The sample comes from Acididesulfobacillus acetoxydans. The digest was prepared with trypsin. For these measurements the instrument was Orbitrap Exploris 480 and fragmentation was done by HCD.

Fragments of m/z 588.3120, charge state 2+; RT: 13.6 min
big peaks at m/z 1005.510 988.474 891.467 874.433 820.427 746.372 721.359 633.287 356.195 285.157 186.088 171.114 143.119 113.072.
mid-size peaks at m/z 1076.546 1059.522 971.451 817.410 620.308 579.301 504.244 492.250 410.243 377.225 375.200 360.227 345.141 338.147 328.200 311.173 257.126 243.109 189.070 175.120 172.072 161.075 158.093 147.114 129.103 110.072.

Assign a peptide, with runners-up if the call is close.
VANAVTQDMVK (prob. 0.99)

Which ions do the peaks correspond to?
{"y6": 721.359, "y7": 820.427, "y9-NH3": 988.474, "y8-NH3": 874.433, "y9": 1005.510, "a2": 143.119, "b3": 285.157, "b2": 171.114, "y8": 891.467, "b4": 356.195, "int(AN)": 186.088, "y1-H2O": 129.103, "y10": 1076.546, "y1": 147.114, "int(AN-CO)": 158.093, "y4": 492.250, "y5": 620.308, "a4": 328.200, "y3": 377.225, "prec-H2O++": 579.301, "int(ANA)": 257.126, "y10-NH3": 1059.522, "int(TQD)": 345.141}

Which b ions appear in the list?
b2, b3 and b4.

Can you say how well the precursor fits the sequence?
That is an error of +6.7 ppm, since the calculated m/z is 588.3081.

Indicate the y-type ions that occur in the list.
y1, y3, y4, y5, y6, y7, y8, y9 and y10.